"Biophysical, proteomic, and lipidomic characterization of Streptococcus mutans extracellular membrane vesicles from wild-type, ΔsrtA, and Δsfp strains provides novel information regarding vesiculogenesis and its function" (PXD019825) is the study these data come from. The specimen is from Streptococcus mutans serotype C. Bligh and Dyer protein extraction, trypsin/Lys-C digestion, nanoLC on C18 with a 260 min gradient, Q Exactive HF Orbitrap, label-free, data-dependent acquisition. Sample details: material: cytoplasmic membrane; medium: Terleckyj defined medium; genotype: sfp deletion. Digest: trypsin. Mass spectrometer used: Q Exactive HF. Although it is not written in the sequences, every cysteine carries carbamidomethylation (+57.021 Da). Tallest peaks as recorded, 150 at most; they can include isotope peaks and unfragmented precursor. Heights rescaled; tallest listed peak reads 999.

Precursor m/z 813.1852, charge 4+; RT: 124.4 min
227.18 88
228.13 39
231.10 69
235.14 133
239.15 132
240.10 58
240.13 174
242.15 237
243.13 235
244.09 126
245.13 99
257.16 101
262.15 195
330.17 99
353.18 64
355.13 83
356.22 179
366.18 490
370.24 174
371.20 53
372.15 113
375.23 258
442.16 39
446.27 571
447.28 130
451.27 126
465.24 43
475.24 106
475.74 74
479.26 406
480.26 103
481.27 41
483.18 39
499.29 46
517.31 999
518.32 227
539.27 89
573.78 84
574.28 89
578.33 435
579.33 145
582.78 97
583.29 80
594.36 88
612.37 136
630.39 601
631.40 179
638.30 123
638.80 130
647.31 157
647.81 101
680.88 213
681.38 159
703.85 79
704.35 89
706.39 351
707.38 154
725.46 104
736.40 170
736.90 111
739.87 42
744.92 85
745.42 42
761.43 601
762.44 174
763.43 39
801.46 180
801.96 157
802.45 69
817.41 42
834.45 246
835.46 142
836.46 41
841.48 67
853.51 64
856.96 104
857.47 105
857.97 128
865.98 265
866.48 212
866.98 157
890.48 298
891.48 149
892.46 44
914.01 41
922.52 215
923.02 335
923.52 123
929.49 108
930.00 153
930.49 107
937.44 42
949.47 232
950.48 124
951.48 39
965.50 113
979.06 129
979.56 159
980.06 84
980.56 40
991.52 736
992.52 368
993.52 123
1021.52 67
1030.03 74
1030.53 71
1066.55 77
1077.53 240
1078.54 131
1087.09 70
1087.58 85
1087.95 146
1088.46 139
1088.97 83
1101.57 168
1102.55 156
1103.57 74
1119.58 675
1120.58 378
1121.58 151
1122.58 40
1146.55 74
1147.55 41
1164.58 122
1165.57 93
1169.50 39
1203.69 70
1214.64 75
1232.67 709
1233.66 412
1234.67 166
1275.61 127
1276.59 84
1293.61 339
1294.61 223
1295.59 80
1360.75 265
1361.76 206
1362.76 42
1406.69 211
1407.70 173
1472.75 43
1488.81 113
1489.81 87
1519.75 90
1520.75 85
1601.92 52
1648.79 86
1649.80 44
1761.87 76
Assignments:
* 227.18 = int. LL
* 228.13 = int. VQ
* 231.10 = int. TE
* 240.13 = b_4^2
* 242.15 = int. IQ
* 243.13 = int. EL
* 245.13 = y_2-17
* 257.16 = int. QK
* 262.15 = y_2
* 330.17 = int. SEL
* 356.22 = int. ELL
* 366.18 = b_3
* 370.24 = int. IQK
* 372.15 = int. QQD
* 375.23 = y_3
* 446.27 = y_4
* 447.28 = y_4 isotope
* 451.27 = a_4
* 465.24 = int. DHIV
* 475.24 = b_8^2
* 475.74 = b_8^2 isotope
* 479.26 = b_4
* 480.26 = b_4 isotope
* 499.29 = y_5-18
* 517.31 = y_5
* 518.32 = y_5 isotope
* 539.27 = b_9^2
* 573.78 = b_10-18^2
* 574.28 = b_10-17^2
* 578.33 = b_5
* 579.33 = b_5 isotope
* 582.78 = b_10^2
* 583.29 = b_10^2 isotope
* 612.37 = y_6-18
* 630.39 = y_6
* 631.40 = y_6 isotope
* 638.30 = b_11-18^2
* 638.80 = b_11-18^2 isotope
* 647.31 = b_11^2
* 647.81 = b_11^2 isotope
* 680.88 = y_12^2
* 681.38 = y_12^2 isotope
* 703.85 = b_12^2
* 704.35 = b_12^2 isotope
* 706.39 = b_6
* 736.40 = y_13-17^2
* 736.90 = y_13-17^2 isotope
* 744.92 = y_13^2
* 745.42 = y_13^2 isotope
* 761.43 = y_7
* 762.44 = y_7 isotope
* 801.46 = y_14^2
* 801.96 = y_14^2 isotope
* 817.41 = b_7-17
* 834.45 = b_7
* 856.96 = y_15-18^2
* 857.47 = y_15-18^2 isotope
* 857.97 = y_15-18^2 2nd isotope
* 865.98 = y_15^2
* 866.48 = y_15^2 isotope
* 866.98 = y_15^2 2nd isotope
* 890.48 = y_8
* 891.48 = y_8 isotope
* 914.01 = y_16-17^2
* 922.52 = y_16^2
* 923.02 = y_16^2 isotope
* 923.52 = y_16^2 2nd isotope
* 949.47 = b_8
* 950.48 = b_8 isotope
* 951.48 = b_8 2nd isotope
* 979.06 = y_17^2
* 979.56 = y_17^2 isotope
* 980.06 = y_17^2 2nd isotope
* 980.56 = y_17^2 3rd isotope
* 991.52 = y_9
* 992.52 = y_9 isotope
* 993.52 = y_9 2nd isotope
* 1077.53 = b_9
* 1087.09 = y_19^2
* 1087.58 = y_19^2 isotope
* 1101.57 = y_10-18
* 1102.55 = y_10-17
* 1119.58 = y_10
* 1120.58 = y_10 isotope
* 1121.58 = y_10 2nd isotope
* 1122.58 = y_10 3rd isotope
* 1146.55 = b_10-18
* 1147.55 = b_10-18 isotope
* 1164.58 = b_10
* 1214.64 = y_11-18
* 1232.67 = y_11
* 1233.66 = y_11 isotope
* 1234.67 = y_11 2nd isotope
* 1275.61 = b_11-18
* 1276.59 = b_11-17
* 1293.61 = b_11
* 1294.61 = b_11 isotope
* 1360.75 = y_12
* 1361.76 = y_12 isotope
* 1362.76 = y_12 2nd isotope
* 1406.69 = b_12
* 1488.81 = y_13
* 1489.81 = y_13 isotope
* 1601.92 = y_14
ID: LDHIVQQDQSELLEIQKLQTEMLAAISR
Posterior probability: 99%
Modified residues: none
Mass error: +1.3 ppm
Protein match: DUF1003 domain-containing protein (IGS65_001795, A0AAX1K3G9)